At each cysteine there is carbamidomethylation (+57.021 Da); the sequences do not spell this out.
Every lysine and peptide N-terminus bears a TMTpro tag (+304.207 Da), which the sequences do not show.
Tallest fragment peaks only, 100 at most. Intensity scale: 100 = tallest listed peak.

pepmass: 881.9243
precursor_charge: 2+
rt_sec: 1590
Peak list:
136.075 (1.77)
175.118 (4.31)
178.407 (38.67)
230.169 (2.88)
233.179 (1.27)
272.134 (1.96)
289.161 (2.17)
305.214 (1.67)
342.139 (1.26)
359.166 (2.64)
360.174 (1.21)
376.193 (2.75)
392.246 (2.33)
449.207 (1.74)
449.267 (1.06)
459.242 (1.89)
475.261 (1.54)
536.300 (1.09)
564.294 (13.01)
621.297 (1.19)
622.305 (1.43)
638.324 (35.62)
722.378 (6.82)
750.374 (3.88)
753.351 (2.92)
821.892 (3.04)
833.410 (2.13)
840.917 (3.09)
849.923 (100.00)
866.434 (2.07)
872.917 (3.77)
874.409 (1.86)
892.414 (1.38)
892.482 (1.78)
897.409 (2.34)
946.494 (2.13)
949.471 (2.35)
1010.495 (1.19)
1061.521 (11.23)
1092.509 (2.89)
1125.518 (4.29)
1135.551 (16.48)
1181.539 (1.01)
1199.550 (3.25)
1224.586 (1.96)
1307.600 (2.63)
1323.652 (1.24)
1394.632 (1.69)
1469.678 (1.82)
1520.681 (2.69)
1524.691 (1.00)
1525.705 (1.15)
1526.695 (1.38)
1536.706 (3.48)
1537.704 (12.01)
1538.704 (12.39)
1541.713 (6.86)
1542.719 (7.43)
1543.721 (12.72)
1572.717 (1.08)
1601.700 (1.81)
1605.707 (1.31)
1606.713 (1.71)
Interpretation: SGDWM(+15.99)IDYVSNR (99%)
PTMs: oxidation on M5; Formula: C70[13C]7H116N18[15N]2O25S; Calculated monoisotopic mass: 1761.8317 Da; Mass error: +1.3 ppm; Share of listed intensity explained: 64%; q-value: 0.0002; Protein: Glycogen debranching enzyme (AGL, P35573); Species: Homo sapiens
Ions assigned:
m/z 175.118: y1
m/z 289.161: y2
m/z 376.193: y3
m/z 475.261: y4
m/z 638.324: y5
m/z 753.351: y6
m/z 866.434: y7
m/z 1199.550: y9
m/z 392.246: b1
m/z 449.267: b2
m/z 564.294: b3
m/z 750.374: b4
m/z 897.409: b5
m/z 1010.495: b6
m/z 1125.518: b7
m/z 272.134: y2-NH3
m/z 359.166: y3-NH3
m/z 621.297: y5-NH3
m/z 949.471: y8-CH4SO
m/z 1135.551: y9-CH4SO
m/z 1181.539: y9-H2O
m/z 1307.600: y11-CH4SO
m/z 833.410: b5-CH4SO
m/z 946.494: b6-CH4SO
m/z 1061.521: b7-CH4SO
m/z 1224.586: b8-CH4SO
m/z 1323.652: b9-CH4SO
m/z 536.300: a3
m/z 722.378: a4
m/z 849.923: p-CH4SO^2
m/z 872.917: p-H2O^2
m/z 136.075: Y immonium
m/z 305.214: intact tag

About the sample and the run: Origin (species): Homo sapiens. The peptides come from proteins digested with trypsin. Spectra were acquired by HCD fragmentation; the instrument was Orbitrap Fusion Lumos.